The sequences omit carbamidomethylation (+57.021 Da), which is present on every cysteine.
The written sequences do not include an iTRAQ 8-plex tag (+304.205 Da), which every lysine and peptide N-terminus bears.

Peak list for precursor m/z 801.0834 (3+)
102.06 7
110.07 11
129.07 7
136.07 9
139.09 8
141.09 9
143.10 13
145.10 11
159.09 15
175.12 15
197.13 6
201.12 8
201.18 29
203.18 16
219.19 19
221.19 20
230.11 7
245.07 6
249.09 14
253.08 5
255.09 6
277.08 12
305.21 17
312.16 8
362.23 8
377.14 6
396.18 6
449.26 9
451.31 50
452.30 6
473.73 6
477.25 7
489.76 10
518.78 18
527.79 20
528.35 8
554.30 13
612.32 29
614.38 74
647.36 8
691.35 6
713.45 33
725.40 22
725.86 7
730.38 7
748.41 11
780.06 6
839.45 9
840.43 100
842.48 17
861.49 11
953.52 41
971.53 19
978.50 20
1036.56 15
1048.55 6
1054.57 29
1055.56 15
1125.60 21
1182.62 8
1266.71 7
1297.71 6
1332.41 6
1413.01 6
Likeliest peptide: GSYLN[+0.9840]ITAGTM[+15.9949]EEVYK - confident, 99%
Mods: deamidation on N5 and oxidation on M11
Elemental formula: C92[13C]14H169N23[15N]2O35S
Calculated mass: 2400.2344 Da
Protein match: Ribulose bisphosphate carboxylase large chain (rbcL, Q9TK52)
Location: 241-256
Species: Phaeodactylum tricornutum
Measured neutral mass: 2400.228 Da
Annotation:
- 451.31: y1
- 614.38: y2
- 713.45: y3
- 842.48: y4
- 971.53: y5
- 362.23: b1
- 449.26: b2
- 612.32: b3
- 725.40: b4
- 840.43: b5
- 953.52: b6
- 1054.57: b7
- 1125.60: b8
- 1182.62: b9
- 477.25: y5-H2O++
- 1036.56: b7-H2O
- 129.07: AG internal
- 230.11: TAG internal
- 249.09: TM[+15.9949] internal
- 277.08: M[+15.9949]E internal
- 102.06: E immonium
- 136.07: Y immonium
- 305.21: whole tag

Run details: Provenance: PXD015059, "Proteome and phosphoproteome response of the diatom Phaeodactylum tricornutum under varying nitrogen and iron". Source species: Phaeodactylum tricornutum. Sample conditions: material: cells. Proteins were proteolysed with trypsin. For these measurements the instrument was LTQ Orbitrap Velos.